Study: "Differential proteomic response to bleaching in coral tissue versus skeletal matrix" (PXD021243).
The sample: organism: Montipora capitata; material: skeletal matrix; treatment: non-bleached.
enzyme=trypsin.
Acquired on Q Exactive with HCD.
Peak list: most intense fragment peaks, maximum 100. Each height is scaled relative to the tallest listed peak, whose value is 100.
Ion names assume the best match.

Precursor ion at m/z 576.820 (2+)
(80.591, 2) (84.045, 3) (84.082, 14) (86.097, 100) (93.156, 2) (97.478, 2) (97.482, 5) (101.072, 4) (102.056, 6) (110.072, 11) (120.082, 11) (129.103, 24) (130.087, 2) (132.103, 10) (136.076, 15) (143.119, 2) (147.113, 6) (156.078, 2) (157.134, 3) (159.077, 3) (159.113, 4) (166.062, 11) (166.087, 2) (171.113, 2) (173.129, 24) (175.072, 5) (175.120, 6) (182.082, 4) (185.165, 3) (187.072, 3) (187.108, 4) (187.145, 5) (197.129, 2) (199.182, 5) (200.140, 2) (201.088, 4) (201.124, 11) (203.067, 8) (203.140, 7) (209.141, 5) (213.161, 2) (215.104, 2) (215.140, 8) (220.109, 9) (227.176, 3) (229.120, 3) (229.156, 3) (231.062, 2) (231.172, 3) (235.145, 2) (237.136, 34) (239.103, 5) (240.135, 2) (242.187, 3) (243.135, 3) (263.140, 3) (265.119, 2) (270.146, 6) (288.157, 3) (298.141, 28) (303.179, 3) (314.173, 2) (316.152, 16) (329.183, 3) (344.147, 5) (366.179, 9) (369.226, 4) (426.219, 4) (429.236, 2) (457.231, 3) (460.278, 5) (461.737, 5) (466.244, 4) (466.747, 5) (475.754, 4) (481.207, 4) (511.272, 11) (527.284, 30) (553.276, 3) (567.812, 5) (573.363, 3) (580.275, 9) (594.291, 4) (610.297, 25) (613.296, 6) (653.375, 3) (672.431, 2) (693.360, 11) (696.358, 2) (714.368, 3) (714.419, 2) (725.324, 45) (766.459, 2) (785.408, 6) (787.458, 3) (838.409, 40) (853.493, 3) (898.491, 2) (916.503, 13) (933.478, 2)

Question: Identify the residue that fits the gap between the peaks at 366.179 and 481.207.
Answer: The spacing of 115.028 matches aspartate (D), whose residue mass is 115.027.

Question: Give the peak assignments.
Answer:
132.103: y1 +L
203.140: y2 +A
460.278: y4 +KE
573.363: y5 +L
672.431: y6 +V
787.458: y7 +D
916.503: y8 +E
527.284: y9++ +H
237.136: b2 +VH
366.179: b3 +E
481.207: b4 +D
580.275: b5 +V
693.360: b6 +L
475.754: b8++ +KE
511.272: b9++ +A
314.173: y3-H2O
898.491: y8-H2O
933.478: b8-NH3
466.747: b8-H2O++
209.141: a2
567.812: prec-H2O++
329.183: internal-KEA
344.147: internal-EDV
457.231: internal-EDVL
84.045: immonium E-H2O
84.082: immonium K-NH3
86.097: immonium L/I
102.056: immonium E
110.072: immonium H

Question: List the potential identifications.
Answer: VHEDVLKEAL (confidence 99%)

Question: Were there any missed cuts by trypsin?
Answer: The sequence shows 1: after K7.